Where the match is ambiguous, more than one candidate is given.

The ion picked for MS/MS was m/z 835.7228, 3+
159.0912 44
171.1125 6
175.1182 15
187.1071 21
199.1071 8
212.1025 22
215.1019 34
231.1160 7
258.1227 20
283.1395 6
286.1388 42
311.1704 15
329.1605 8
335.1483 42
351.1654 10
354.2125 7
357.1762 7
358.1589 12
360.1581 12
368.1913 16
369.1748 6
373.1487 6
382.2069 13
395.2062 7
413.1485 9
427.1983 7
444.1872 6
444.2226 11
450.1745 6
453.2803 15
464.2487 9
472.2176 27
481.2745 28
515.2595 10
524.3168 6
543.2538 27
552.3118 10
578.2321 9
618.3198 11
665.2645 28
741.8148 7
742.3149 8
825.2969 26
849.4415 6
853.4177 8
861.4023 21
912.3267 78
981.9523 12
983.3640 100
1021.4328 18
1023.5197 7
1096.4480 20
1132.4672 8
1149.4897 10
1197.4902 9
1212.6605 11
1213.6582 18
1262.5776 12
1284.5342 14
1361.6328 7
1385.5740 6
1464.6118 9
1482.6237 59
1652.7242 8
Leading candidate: DVAWAPNVGLPTSTIASC(cam)SQDC(cam)R - 0.99
Calculated monoisotopic mass: 2504.1424 Da | Precursor error: +1.7 ppm | Matched intensity: 77% | Observed mass: 2504.147 Da
Peaks accounted for: 159.0912 -> immonium W; 171.1125 -> int(VA); 175.1182 -> y1; 187.1071 -> a2; 199.1071 -> int(PT); 212.1025 -> int(PN); 215.1019 -> b2; 258.1227 -> int(AW); 283.1395 -> int(APN); 286.1388 -> b3; 311.1704 -> int(PNV); 329.1605 -> int(AWA); 335.1483 -> y2; 368.1913 -> int(PNVG); 382.2069 -> int(APNV); 413.1485 -> y6++; 444.2226 -> a4; 450.1745 -> y3; 472.2176 -> b4; 481.2745 -> int(PNVGL); 515.2595 -> a5; 543.2538 -> b5; 578.2321 -> y4; 665.2645 -> y5; 741.8148 -> y13++; 742.3149 -> y13++ isotope; 825.2969 -> y6; 853.4177 -> b8; 912.3267 -> y7; 981.9523 -> y18++; 983.3640 -> y8; 1023.5197 -> b10; 1096.4480 -> y9; 1197.4902 -> y10; 1284.5342 -> y11; 1385.5740 -> y12; 1464.6118 -> y13-H2O; 1482.6237 -> y13; 1652.7242 -> y15
Probable co-eluting peptide: VMEIYQPNAVVLQC(cam)GADSLAGDR [z=3] - 231.1160 -> b2; 360.1581 -> b3; 618.3198 -> y6; 861.4023 -> y9; 1021.4328 -> y10; 1149.4897 -> y11; 1262.5776 -> y12

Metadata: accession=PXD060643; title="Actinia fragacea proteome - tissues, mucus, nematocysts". The sample derives from Actinia fragacea. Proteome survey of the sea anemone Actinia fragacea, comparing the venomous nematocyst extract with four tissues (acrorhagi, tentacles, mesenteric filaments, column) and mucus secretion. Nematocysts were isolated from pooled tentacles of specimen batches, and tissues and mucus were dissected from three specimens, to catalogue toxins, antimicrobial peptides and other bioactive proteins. Conditions of this sample: material: nematocysts; extract: SDT buffer protein extract, trypsin digest. Enzymatic digestion was performed using trypsin. The measurements were made on Q Exactive HF.